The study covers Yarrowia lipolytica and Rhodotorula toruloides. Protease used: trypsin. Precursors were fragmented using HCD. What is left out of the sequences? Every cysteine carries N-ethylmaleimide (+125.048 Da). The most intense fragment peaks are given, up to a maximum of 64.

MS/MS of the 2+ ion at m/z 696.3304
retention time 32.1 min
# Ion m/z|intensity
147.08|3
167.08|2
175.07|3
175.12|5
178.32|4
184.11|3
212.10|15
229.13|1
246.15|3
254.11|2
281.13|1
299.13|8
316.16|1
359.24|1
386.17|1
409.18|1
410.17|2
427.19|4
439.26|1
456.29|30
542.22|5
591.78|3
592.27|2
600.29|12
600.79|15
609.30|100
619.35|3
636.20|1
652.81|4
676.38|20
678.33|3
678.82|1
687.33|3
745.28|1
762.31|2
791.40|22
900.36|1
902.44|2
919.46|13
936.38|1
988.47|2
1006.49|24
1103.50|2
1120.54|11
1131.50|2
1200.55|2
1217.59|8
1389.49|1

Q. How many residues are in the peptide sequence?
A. It has 13 residues.

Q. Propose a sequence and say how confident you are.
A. SSPNSQDGYPLAR
Confidence: secure

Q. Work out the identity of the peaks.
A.
609.30,y_11^2
456.29,y_4
1006.49,y_9
791.40,y_7
676.38,y_6
212.10,PN internal
600.79,y_11-NH3^2
919.46,y_8
600.29,y_11-H2O^2
1120.54,y_10
299.13,SPN internal
1217.59,y_11
542.22,PNSQD internal
175.12,y_1
652.81,y_12^2
427.19,PNSQ internal
619.35,y_5
246.15,y_2
175.07,b_2
687.33,precursor-H2O^2
184.11,PN-CO internal
147.08,a_2
902.44,y_8-NH3
254.11,b_3-H2O
1103.50,y_10-NH3
1200.55,y_11-NH3
988.47,y_9-H2O
359.24,y_3
439.26,y_4-NH3
229.13,y_2-NH3
281.13,SPN-H2O internal
386.17,b_4

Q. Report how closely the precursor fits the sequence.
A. -1.0 ppm, based on a calculated m/z of 696.3311.

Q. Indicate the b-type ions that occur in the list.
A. b2 and b4.

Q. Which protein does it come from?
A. RHTO0S01e05402g1_1 (RHTO0S_01e05402g, A0A061ADU6, Rhodotorula toruloides), residues 120 to 132; number of other genes with the same peptide: 1.

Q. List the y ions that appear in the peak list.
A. y1, y2, y3, y4, y5, y6, y7, y8, y9, y10, y11 and y12.